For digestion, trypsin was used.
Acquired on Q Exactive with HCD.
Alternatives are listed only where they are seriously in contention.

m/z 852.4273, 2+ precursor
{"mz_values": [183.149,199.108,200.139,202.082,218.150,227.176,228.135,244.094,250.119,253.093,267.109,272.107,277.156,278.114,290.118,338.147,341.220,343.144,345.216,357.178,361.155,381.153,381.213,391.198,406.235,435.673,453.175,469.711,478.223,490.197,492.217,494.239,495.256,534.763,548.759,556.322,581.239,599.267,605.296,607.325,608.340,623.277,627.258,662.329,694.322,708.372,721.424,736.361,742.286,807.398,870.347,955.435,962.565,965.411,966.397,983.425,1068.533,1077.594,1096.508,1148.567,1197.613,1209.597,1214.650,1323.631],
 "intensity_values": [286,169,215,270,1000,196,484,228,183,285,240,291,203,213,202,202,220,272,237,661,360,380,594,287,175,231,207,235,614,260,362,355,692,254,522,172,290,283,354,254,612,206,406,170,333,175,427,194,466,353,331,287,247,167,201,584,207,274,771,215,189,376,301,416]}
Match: unassigned